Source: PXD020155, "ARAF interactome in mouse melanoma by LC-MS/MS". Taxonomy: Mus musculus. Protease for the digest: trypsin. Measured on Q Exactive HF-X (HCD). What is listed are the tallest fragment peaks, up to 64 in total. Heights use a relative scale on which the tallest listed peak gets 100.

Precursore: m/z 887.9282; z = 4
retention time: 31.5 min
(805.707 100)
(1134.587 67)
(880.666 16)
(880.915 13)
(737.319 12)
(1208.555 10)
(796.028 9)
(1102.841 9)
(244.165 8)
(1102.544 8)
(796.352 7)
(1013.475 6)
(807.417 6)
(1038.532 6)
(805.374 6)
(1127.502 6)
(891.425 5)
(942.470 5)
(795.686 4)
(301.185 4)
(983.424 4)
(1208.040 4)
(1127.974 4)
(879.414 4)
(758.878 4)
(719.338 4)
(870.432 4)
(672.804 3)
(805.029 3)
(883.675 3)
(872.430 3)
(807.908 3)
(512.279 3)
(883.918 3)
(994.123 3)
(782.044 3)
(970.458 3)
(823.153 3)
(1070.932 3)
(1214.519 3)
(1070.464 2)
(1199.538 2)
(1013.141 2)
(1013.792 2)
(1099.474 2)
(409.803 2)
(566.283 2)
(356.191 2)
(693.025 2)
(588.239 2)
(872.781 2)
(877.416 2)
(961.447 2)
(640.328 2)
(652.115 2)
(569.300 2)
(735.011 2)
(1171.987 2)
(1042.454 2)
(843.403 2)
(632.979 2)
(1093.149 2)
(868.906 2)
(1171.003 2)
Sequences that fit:
* MEEEQRQRQEEPPPGPQRPDPPASAAAGPGNPK (confidence 90%)
Molecular formula: C148H234N48O52S; Theoretical neutral mass: 3547.6862 Da; Precursor mass error: -0.7 ppm; Taxon: Mus musculus; Order not fixed by the main ion series: M1-E10, P12-R18, P19-D20, P21-A25, P29-N31, P32-K33
Assignments: y2+ (244.165) | y8++ (356.191) | y5+ (512.279) | y6+ (569.300) | b10++ (672.804) | b18+++ (735.011) | b11++ (737.319) | b20+++ (805.707) | p-NH3++++ (883.675) | p-NH3++++ 13C (883.918) | b26+++ (970.458) | b27+++ (994.123) | b28+++ (1013.141) | b28+++ 13C (1013.475) | y22++ (1038.532) | b8-NH3+ (1070.464) | y13+ (1134.587) | b20-NH3++ (1199.538) | b20++ (1208.040)